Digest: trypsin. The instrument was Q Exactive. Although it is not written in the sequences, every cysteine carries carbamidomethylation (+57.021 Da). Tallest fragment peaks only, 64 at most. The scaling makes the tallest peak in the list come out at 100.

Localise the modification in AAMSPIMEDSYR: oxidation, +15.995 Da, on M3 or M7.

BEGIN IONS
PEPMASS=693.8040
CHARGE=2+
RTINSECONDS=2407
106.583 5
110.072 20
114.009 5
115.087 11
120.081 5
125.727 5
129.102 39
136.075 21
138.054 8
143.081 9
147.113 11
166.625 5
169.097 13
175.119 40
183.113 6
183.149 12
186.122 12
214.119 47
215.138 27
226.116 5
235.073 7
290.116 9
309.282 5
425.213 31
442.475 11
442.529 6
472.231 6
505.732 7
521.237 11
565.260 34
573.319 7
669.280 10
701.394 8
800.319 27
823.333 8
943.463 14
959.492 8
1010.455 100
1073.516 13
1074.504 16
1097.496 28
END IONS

Putting the modification on M3 matches y6 at 800.319, y8 at 1010.455 and y9 at 1097.496; putting it on M7 does not. The modified residue is M3: AAM[+15.9949]SPIMEDSYR.

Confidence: secure
Interpreted peaks:
y8 1010.455
y1 175.119
y3 425.213
y9 1097.496
y6 800.319
immonium Y 136.075
a2 115.087
y5 669.280
b3 290.116
b2 143.081
int(M[+15.9949]S) 235.073
y8^2+ 505.732
b3-CH4SO 226.116